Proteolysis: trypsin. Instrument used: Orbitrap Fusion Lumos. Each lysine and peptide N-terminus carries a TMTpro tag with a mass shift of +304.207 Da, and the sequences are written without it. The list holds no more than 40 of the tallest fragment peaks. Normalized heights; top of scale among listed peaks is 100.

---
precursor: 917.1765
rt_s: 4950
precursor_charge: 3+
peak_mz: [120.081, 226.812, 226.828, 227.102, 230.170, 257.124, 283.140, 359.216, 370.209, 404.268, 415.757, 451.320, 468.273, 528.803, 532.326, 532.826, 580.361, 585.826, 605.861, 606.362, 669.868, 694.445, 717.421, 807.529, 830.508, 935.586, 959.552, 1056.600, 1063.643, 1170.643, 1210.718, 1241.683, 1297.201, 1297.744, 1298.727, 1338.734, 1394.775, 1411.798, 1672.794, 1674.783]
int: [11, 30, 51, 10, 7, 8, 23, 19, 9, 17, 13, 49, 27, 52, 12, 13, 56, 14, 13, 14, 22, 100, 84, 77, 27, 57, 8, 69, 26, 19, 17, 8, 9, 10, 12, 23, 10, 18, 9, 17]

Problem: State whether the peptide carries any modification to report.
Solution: None to report.

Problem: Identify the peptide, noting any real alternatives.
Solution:
  YLLLQQFSNPANPEIHEK	99%

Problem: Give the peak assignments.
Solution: 120.081 imm. F; 227.102 int. PE; 257.124 int. QQ; 283.140 int. NPA; 359.216 y3^2; 370.209 int. LQQ; 415.757 y4^2; 451.320 y1; 468.273 b1; 528.803 y6^2; 580.361 y2; 585.826 y7^2; 669.868 y9^2; 694.445 b3; 717.421 y3; 807.529 b4; 830.508 y4; 935.586 b5; 959.552 y5; 1056.600 y6; 1063.643 b6; 1170.643 y7; 1210.718 b7; 1241.683 y8; 1297.744 b8; 1338.734 y9; 1394.775 b9-17; 1411.798 b9